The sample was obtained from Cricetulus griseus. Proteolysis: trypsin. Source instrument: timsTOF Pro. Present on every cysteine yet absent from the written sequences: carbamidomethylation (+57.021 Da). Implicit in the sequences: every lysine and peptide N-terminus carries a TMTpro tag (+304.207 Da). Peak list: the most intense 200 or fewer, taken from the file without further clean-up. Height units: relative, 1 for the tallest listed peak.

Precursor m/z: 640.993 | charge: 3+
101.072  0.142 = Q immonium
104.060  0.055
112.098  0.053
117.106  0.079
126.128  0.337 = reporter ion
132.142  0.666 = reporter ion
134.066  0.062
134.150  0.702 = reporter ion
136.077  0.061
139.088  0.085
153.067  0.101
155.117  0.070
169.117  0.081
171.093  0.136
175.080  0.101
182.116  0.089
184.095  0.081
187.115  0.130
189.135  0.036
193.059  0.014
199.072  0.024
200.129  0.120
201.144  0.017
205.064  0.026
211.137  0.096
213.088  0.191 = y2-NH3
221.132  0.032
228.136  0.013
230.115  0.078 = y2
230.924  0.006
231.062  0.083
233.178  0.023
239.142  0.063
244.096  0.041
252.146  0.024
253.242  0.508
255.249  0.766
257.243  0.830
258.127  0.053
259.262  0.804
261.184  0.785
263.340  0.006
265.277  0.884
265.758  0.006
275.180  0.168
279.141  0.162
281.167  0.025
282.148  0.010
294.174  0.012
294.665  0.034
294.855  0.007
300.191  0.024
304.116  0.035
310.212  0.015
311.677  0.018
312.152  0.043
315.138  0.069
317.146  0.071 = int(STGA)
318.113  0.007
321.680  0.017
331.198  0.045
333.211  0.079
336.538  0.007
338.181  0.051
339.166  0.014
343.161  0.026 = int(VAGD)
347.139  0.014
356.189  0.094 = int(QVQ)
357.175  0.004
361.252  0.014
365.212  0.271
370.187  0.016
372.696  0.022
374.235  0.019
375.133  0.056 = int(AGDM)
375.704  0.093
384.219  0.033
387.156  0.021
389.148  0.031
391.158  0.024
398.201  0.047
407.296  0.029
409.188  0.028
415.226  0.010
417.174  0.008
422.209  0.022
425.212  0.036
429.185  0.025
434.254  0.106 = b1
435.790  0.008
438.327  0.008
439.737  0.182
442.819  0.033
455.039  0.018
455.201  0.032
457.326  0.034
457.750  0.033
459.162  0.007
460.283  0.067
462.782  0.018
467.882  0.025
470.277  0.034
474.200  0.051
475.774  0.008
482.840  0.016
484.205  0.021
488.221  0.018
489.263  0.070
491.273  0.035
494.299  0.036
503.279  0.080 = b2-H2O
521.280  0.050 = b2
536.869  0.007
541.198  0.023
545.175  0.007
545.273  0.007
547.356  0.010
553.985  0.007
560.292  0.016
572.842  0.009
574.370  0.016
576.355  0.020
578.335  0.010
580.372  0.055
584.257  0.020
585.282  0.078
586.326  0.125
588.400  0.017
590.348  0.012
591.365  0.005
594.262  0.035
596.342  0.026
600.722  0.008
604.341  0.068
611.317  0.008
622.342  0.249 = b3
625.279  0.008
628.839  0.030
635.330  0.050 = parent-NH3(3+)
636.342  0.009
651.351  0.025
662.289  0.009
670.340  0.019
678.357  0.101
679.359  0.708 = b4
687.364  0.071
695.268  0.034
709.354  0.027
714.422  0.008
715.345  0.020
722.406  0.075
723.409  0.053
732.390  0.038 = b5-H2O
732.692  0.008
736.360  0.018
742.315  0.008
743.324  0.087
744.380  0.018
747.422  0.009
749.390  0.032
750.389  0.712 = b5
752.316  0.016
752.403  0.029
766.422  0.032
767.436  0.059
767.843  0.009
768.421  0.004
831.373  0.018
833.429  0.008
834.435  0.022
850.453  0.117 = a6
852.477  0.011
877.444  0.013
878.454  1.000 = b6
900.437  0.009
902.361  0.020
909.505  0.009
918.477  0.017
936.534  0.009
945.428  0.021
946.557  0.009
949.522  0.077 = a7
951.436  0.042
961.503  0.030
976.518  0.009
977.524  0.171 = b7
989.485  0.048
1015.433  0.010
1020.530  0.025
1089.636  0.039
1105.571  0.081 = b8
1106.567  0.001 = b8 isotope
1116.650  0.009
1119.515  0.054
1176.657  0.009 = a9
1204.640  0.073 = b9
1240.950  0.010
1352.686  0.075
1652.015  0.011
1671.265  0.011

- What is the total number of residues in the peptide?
  Number of residues: 16.

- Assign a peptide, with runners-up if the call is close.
  ESTGAQVQVAGDMLPN
Confidence: confident, 99%

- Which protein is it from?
  Poly(RC)-binding protein 2 isoform X1 (Pcbp2, A0A9J7GRG9), residues 125 to 140 (not unique: other genes encoding it, 9).

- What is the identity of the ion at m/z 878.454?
  Peak m/z 878.454 -> b6: the first 6 residues (ESTGAQ), charge 1+.